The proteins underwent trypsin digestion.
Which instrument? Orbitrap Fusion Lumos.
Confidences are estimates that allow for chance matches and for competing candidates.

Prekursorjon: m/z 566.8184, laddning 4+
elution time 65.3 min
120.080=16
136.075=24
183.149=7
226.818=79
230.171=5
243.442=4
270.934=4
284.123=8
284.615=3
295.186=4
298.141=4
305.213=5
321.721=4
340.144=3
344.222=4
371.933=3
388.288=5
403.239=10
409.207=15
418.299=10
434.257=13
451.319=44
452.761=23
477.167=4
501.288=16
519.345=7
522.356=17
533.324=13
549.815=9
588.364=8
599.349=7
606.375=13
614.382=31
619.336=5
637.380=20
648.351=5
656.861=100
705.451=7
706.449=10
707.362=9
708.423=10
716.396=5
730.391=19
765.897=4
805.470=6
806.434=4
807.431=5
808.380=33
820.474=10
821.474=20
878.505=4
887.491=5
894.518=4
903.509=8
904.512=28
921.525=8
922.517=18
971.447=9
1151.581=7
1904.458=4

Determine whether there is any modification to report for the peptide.
Yes. Reportable: a TMTpro tag on the N-terminus and a TMTpro tag on K15.

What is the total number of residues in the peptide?
Residues: 15.

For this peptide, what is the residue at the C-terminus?
Lysine, i.e. K.

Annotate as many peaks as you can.
  451.32 y1+
  522.36 y2+
  637.38 y3+
  708.42 y4+
  805.47 y5+
  403.24 y5++
  904.51 b5+
  452.76 b5++
  501.29 b6++
  549.82 b7++
  599.35 b8++
  656.86 b9++
  730.39 b10++
  887.49 b5-NH3+
  648.35 b9-NH3++
  284.12 int(PAD)
  409.21 int(PPVD)
  120.08 Imm-F
  305.21 intact tag

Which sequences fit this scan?
1. [+304.2071]-RTDLNPPVDFPADAK[+304.2071]	high, 99%

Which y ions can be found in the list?
y1, y2, y3, y4 and y5.

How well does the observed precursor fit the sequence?
Calculation gives m/z 566.8187, hence an error of -0.6 ppm.

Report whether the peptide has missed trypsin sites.
No cut occurred after R1, so the count is 1.